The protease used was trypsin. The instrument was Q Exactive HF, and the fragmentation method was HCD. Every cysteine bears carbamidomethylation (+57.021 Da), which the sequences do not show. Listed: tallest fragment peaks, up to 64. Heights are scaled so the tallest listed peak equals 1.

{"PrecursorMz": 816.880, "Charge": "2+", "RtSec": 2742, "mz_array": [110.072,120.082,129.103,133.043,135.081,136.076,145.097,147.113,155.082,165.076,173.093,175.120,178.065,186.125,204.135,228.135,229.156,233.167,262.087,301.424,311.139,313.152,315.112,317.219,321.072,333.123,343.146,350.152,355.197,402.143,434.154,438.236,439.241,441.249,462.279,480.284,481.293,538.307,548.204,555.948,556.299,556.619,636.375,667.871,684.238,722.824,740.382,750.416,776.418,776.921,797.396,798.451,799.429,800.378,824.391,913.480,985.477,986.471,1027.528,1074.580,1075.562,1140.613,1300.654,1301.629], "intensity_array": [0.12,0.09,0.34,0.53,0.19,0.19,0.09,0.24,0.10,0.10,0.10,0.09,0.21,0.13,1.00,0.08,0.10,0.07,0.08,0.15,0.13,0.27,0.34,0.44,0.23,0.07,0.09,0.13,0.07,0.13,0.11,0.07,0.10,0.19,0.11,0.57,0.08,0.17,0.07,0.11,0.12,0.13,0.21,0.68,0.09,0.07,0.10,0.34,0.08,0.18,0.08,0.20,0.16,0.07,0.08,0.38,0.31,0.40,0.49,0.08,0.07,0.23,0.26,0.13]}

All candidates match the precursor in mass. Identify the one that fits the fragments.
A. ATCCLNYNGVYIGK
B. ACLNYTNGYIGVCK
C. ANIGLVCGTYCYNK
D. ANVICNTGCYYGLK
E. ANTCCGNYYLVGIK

Choose A, ATCCLNYNGVYIGK. Matched b and y fragment ions: 12 for A, 1 for B, 1 for C, 3 for D and 2 for E.

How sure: 0.99
Assignments: 204.135: y2, 480.284: y4, 133.043: immonium C(cam), 1027.528: y9, 317.219: y3, 913.480: y8, 750.416: y7, 129.103: y1-H2O, 315.112: b3-H2O, 1300.654: y11, 147.113: y1, 321.072: int. CC, 1140.613: y10, 636.375: y6, 136.076: immonium Y, 186.125: y2-H2O, 434.154: int. CCL, 173.093: b2, 155.082: b2-H2O, 145.097: a2, 228.135: int. LN, 262.087: int. TC, 333.123: b3